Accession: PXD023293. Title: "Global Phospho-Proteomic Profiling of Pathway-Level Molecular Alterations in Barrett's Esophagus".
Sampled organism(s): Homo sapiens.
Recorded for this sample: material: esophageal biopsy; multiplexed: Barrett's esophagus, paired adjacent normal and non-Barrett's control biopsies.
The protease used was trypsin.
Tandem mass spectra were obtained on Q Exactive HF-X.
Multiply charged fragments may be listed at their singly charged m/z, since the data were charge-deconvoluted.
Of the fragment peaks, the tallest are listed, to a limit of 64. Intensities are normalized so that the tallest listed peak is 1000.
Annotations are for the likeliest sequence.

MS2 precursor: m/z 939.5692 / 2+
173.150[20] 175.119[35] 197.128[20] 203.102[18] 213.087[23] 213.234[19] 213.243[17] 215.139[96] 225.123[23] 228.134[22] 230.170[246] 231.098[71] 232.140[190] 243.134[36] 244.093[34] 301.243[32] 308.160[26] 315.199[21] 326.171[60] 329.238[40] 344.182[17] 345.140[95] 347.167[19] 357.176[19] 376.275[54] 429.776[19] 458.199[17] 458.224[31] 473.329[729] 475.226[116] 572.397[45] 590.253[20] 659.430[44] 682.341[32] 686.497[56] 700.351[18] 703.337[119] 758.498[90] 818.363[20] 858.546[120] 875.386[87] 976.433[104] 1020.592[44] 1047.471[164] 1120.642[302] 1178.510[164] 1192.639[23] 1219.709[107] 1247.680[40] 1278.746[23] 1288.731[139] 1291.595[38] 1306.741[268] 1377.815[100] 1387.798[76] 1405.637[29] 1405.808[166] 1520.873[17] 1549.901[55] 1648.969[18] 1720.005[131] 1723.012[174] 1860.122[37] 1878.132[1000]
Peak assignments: y1 at 376.275, y2 at 473.329, y3 at 572.397, y4 at 659.430, y5 at 758.498, y7 at 1020.592, y9 at 1192.639, y10 at 1549.901, b1 at 329.238, b2 at 686.497, b4 at 858.546, b6 at 1120.642, b7 at 1219.709, b8 at 1306.741, b9 at 1405.808, b8-H2O at 1288.731, b9-H2O at 1387.798, a1 at 301.243, a8 at 1278.746, a9 at 1377.815, parent at 1878.132, intact tag at 230.170
Suggested sequence: (tmt)-VK(tmt)GDFDVSVPK(tmt) - 99%
Formula: C78[13C]12H147N16[15N]3O23; Theoretical neutral mass: 1877.1231 Da; Error: +0.4 ppm; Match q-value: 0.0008; Source protein: Neuroblast differentiation-associated protein AHNAK (AHNAK, Q09666); Neutral mass: 1877.124 Da; Stretches of unproven order: G3-D4, F5-D6